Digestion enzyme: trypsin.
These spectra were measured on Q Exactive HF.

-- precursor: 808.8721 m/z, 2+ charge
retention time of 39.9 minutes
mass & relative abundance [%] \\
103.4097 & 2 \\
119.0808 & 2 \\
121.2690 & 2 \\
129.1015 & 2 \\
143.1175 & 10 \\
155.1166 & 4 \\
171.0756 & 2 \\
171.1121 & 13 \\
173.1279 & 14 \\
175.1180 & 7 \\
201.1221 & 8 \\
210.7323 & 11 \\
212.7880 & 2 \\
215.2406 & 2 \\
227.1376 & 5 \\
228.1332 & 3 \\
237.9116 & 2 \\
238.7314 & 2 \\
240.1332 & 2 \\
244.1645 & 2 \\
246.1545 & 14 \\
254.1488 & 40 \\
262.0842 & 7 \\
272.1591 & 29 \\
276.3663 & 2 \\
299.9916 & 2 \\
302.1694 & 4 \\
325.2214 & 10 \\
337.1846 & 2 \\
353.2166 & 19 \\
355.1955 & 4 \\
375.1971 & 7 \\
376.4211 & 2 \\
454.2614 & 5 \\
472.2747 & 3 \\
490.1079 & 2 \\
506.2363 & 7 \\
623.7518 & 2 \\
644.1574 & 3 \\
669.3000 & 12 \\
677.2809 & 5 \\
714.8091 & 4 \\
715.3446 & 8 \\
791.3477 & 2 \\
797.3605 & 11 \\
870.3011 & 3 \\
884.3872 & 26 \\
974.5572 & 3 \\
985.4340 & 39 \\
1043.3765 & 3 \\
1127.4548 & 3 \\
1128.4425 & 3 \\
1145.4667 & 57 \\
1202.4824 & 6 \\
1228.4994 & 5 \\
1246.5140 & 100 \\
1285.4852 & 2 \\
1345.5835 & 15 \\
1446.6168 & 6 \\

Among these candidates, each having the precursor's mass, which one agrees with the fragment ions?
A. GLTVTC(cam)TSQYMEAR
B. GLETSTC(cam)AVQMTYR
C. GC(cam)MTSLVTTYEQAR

Pick A, GLTVTC(cam)TSQYMEAR.

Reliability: almost certain
Peak assignments: 143.1175 [a2], 171.1121 [b2], 173.1279 [internal TV-CO], 175.1180 [y1], 201.1221 [internal TV], 244.1645 [a3], 246.1545 [y2], 254.1488 [b3-H2O], 262.0842 [internal TC(cam)], 272.1591 [b3], 302.1694 [internal TVT], 353.2166 [b4-H2O], 375.1971 [y3], 454.2614 [b5-H2O], 472.2747 [b5], 506.2363 [y4], 669.3000 [y5], 714.8091 [y12-H2O^2], 715.3446 [b7-H2O], 797.3605 [y6], 884.3872 [y7], 985.4340 [y8], 1127.4548 [y9-H2O], 1128.4425 [y9-NH3], 1145.4667 [y9], 1228.4994 [y10-H2O], 1246.5140 [y10], 1345.5835 [y11], 1446.6168 [y12]